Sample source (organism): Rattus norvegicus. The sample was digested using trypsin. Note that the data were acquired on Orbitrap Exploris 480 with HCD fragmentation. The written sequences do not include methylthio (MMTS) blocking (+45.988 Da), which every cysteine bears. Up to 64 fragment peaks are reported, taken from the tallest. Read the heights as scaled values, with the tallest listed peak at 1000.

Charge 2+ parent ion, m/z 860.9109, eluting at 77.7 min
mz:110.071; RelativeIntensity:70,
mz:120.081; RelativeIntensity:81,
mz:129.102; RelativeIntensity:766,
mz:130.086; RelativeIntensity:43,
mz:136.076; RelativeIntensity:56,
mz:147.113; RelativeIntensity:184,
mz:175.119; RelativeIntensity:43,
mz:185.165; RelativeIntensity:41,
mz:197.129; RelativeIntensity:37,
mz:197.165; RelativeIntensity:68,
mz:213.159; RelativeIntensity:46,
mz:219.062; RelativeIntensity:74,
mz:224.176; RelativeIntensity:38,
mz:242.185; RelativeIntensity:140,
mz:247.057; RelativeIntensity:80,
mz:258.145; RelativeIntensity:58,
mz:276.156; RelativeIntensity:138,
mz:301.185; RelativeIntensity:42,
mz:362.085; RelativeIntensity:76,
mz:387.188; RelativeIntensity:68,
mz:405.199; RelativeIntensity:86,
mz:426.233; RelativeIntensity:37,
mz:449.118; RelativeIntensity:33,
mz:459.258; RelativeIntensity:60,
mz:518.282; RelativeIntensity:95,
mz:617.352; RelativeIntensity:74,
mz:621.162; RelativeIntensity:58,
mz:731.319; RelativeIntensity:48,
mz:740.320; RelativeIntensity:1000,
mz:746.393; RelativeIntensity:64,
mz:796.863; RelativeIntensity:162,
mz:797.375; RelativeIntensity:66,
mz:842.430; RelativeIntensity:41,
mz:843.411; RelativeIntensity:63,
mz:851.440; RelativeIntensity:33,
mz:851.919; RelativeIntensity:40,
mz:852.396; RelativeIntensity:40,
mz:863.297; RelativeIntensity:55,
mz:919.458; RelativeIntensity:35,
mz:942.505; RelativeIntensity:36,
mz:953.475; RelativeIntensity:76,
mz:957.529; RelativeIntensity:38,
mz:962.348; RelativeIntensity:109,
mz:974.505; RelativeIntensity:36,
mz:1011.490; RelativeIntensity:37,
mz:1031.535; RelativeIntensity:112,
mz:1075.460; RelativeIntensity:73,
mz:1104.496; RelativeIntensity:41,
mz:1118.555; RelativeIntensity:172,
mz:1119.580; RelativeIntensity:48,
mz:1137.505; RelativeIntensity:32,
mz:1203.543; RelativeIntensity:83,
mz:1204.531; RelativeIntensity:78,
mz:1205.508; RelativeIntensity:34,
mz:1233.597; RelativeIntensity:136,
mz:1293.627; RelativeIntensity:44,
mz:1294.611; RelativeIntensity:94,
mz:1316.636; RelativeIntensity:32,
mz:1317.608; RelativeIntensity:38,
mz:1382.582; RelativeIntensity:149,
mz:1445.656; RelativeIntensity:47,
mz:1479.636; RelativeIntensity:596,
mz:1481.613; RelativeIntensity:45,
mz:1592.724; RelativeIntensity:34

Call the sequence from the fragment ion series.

The 2+ precursor at m/z 860.9109 corresponds to a neutral mass of 1719.807 Da.

The y series goes from the C-terminus, and its starting value is water plus a proton (19.018):
y1 147.113: +128.095 = K
y2 276.156: +129.043 = E
y3 405.199: +129.043 = E
y4 518.282: +113.083 = L/I
y5 617.352: +99.070 = V
y6 746.393: +129.041 = E
y8 974.505: +228.112 = possibly D + L/I, or E + V, or M + P (order not shown)
y9 1031.535: +57.030 = G
y10 1118.555: +87.020 = S
y11 1233.597: +115.042 = D
y12 1382.582: +148.985 = C(+45.99)
y13 1479.636: +97.054 = P
y14 1592.724: +113.088 = L/I
MH+ - last y ion: 128.09 = K

From the N-terminus, the b series, with one proton (1.007) as its origin:
b2 242.185: +241.178 = possibly K + L/I (order not shown)
b(n) 1203.543: +961.358 = unidentified residues
b(n) 1316.636: +113.093 = L/I
Mass difference, last b ion to MH+ minus H2O: 386.17 = unidentified residues

Result: KLPCDSG{228.112}EVLEEK, incomplete where a mass is shown. I and L are not distinguished.

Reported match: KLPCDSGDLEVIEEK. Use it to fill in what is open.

228.112: DL, 228.111 by calculation
Peptide mass: 1719.806 Da (calculated).

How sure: 99%
Annotation: y1 +K 147.113, y2 +E 276.156, y3 +E 405.199, y4 +I 518.282, y5 +V 617.352, y6 +E 746.393, y8 +DL 974.505, y9 +G 1031.535, y10 +S 1118.555, y11 +D 1233.597, y12 +C 1382.582, y13 +P 1479.636, y13^2 740.320, y14 +L 1592.724, y14^2 796.863, b2 +KL 242.185, b11 1203.543, b12 +I 1316.636, b13 +E 1445.656, y1-18 129.102, y1-17 130.086, y2-18 258.145, y3-18 387.188, y13-18^2 731.319, b2-18 224.176, parent-17^2 852.396, int VI-28 185.165, int VI 213.159, int PC-28 219.062, int PC 247.057, int PCD 362.085, int PCDS 449.118, int PCDSGD 621.162